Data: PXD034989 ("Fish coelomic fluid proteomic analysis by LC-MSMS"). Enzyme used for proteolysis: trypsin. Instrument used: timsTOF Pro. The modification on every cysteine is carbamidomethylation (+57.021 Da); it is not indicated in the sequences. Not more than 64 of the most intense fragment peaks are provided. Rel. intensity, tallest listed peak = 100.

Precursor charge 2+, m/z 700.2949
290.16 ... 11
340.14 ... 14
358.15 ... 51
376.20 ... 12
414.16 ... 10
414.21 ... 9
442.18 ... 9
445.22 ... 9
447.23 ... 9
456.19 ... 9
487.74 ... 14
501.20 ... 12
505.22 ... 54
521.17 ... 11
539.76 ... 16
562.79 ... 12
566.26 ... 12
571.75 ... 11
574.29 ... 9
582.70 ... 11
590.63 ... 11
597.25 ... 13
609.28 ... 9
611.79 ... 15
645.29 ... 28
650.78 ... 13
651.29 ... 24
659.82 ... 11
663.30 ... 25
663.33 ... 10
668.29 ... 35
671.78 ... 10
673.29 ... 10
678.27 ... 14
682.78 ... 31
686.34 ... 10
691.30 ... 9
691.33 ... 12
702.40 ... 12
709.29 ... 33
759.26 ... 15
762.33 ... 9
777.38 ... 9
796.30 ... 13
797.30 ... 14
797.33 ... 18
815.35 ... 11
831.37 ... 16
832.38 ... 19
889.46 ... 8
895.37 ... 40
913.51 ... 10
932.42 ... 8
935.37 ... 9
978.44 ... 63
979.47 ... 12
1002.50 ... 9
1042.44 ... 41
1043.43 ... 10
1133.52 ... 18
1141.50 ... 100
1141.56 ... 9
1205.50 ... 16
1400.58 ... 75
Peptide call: GHYFWAM(ox)DSNR
How sure: high
Modified residues: oxidation on M7 | Monoisotopic mass: 1398.5775 Da | Explained intensity: 47% | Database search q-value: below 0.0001 | From protein: Proteoglycan 4 isoform X1 (LOC106584136, A0A1S3PA95) | Protein positions: 535-545 | Residues the ladder does not order: M7-D8, S9-R11
Ions assigned: y9-CH4SO+ = 1141.50, y8-CH4SO+ = 978.44, b4+ = 505.22, b3+ = 358.15, y8+ = 1042.44, y7+ = 895.37, p-CH4SO++ = 668.29, y6+ = 709.29, y6-CH4SO+ = 645.29, a5+ = 663.30, y9+ = 1205.50, y7-CH4SO+ = 831.37, b3-H2O+ = 340.14, y3+ = 376.20, b5-H2O+ = 673.29, y10++ = 671.78, b5+ = 691.30, b6+ = 762.33